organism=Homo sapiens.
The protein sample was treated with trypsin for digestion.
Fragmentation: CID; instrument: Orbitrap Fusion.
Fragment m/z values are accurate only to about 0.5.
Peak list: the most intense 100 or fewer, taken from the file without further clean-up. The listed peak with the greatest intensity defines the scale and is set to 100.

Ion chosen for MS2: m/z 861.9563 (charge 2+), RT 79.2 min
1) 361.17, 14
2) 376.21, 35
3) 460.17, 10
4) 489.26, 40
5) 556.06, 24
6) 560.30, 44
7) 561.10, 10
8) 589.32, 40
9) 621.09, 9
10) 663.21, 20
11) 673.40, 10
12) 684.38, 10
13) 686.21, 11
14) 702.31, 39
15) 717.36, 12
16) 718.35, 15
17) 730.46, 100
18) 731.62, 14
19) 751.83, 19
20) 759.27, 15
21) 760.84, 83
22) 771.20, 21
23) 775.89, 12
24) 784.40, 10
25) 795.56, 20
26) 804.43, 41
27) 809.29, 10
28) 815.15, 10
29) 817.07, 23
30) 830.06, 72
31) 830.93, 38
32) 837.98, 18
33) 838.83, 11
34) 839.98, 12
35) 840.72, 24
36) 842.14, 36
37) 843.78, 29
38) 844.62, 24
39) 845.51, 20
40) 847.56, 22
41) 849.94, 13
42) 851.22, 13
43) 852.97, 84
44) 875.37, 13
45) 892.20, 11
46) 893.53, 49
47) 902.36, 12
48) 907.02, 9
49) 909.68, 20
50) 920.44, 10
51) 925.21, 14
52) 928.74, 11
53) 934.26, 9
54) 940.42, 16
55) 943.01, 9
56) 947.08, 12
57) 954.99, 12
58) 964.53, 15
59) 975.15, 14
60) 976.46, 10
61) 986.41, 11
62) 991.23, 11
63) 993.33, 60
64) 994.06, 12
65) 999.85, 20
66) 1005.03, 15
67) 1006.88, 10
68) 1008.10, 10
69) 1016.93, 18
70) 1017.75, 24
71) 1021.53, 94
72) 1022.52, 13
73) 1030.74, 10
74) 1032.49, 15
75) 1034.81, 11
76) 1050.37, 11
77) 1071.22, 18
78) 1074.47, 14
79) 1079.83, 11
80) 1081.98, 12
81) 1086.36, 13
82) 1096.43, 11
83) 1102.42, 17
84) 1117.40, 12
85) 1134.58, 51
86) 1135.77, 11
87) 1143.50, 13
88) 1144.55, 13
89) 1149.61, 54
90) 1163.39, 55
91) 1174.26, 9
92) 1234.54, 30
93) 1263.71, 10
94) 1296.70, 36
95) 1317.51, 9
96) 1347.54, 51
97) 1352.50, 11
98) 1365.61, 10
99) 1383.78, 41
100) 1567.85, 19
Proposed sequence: DSHSFQGAYGLALK[+229.1629]
How sure: firm, 99%
Competing matches: none
Modifications: a TMT 6/10/11-plex tag on K14 | Chemical formula: C75[13C]4H120N19[15N]O23 | Calculated monoisotopic mass: 1721.8940 Da | Precursor error: +2.4 ppm | Explained intensity: 46% | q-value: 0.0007
Fragment ions:
m/z 730.46: y5
m/z 1021.53: y8
m/z 852.97: prec-H2O 2+
m/z 760.84: y12 2+
m/z 993.33: b9
m/z 1163.39: b11
m/z 1149.61: y9
m/z 1347.54: b13
m/z 893.53: y6
m/z 560.30: y3
m/z 1383.78: y11
m/z 804.43: y13 2+
m/z 489.26: y2
m/z 702.31: b6
m/z 1296.70: y10
m/z 376.21: y1
m/z 1234.54: b12
m/z 556.06: b5-H2O
m/z 759.27: b7
m/z 964.53: y7
m/z 731.62: y5 13C
m/z 1022.52: y8 13C
m/z 1050.37: b10
m/z 673.40: y4